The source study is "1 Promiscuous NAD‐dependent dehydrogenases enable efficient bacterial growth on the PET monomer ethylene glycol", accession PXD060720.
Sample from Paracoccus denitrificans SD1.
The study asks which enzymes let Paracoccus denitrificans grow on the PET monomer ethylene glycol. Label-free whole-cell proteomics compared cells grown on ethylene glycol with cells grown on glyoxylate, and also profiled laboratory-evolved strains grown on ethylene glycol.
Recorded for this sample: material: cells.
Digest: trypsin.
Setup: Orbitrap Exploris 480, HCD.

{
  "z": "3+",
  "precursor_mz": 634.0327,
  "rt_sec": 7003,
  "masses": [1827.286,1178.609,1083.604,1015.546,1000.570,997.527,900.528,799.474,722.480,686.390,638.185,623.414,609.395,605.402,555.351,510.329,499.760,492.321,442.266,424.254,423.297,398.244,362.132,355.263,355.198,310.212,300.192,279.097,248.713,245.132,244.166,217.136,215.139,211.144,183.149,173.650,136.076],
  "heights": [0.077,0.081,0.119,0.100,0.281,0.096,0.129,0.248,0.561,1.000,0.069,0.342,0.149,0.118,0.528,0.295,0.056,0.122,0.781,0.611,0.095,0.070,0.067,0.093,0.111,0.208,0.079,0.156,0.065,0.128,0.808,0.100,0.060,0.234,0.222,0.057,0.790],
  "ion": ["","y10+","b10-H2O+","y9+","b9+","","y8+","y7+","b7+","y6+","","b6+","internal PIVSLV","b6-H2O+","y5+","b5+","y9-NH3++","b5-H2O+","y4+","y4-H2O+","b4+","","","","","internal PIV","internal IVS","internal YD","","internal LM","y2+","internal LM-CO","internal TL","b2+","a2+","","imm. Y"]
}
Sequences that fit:
1. LPIVSLVYDTLMIPTPK (98%)
Mods: none
Theoretical neutral mass: 1899.0791 Da
Precursor mass error: -1.5 ppm
Intensity explained: 92%
From protein: Cytochrome b (petB, P05418)
Position in protein: 23-39
Species: Paracoccus denitrificans